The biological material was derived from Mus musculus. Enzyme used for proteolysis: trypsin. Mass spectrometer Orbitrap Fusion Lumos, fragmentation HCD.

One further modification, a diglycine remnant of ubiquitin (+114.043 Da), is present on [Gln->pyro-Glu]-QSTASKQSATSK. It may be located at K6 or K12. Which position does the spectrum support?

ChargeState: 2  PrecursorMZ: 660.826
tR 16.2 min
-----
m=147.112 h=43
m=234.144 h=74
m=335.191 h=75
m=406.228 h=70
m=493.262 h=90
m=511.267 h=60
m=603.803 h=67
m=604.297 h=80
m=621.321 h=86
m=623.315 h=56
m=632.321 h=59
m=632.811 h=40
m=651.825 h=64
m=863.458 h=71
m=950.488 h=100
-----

Site: K6. Peptide: [Gln->pyro-Glu]-QSTASK[GG]QSATSK. What is seen for y(3) at 335.191, y(5) at 493.262 and y(6) at 621.321 fits K6 and does not fit K12.

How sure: high, 99%
Identified fragments:
| m/z | ion |
|---|---|
| 147.112 | y(1) |
| 234.144 | y(2) |
| 335.191 | y(3) |
| 406.228 | y(4) |
| 493.262 | y(5) |
| 511.267 | y(9)^2 |
| 604.297 | y(6)-NH3 |
| 621.321 | y(6) |
| 651.825 | precursor-H2O^2 |
| 863.458 | y(7) |
| 950.488 | y(8) |